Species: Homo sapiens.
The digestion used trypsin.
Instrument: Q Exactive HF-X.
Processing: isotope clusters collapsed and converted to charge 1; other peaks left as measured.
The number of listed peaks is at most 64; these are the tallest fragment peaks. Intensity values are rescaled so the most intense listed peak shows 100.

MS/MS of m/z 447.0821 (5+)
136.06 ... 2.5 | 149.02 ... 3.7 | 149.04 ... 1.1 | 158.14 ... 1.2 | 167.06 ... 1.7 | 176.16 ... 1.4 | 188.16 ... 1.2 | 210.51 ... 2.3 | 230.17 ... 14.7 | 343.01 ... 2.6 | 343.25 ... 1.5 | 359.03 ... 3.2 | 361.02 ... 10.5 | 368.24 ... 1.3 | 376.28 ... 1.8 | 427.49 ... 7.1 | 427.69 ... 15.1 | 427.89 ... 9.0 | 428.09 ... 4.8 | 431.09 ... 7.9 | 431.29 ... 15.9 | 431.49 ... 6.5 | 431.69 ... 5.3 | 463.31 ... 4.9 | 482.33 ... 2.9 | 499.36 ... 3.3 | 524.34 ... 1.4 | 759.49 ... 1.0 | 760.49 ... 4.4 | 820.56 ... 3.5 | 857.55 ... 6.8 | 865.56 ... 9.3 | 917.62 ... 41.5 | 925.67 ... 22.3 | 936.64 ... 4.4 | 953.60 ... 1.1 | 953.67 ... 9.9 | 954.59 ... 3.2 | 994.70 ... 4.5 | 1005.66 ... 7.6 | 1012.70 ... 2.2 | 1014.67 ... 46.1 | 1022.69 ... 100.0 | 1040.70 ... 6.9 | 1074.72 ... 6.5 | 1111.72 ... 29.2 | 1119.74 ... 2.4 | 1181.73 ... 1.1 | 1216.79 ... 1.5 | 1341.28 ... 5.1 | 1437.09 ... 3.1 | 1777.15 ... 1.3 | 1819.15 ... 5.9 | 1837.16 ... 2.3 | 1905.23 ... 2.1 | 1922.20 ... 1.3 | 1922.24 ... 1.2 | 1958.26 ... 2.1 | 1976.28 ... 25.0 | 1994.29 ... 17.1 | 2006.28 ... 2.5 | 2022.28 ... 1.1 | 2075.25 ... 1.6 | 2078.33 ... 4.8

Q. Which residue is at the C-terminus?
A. Lysine (K).

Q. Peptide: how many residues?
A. A total of 11 residues.

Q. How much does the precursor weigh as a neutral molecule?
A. 2230.374 Da, from (m/z − 1.00728) × 5.

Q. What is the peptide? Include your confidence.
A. [TMT6plex]-LRPK[TMT6plex]S[Phospho]PPPK[TMT6plex]SK[TMT6plex]
Posterior probability: 99%

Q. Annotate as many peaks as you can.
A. 230.17 tag ion, 343.25 b1+, 376.28 y1+, 427.49 parent-H3PO4^5, 427.69 parent-H3PO4^5 13C, 427.89 parent-H3PO4^5 13C2, 428.09 parent-H3PO4^5 13C3, 463.31 y2+, 482.33 b2-NH3+, 499.36 b2+, 820.56 y3+, 917.62 y4+, 925.67 a4+, 936.64 b4-NH3+, 953.67 b4+, 1014.67 y5+, 1022.69 b5-H3PO4+, 1111.72 y6+, 1119.74 b6-H3PO4+, 1216.79 b7-H3PO4+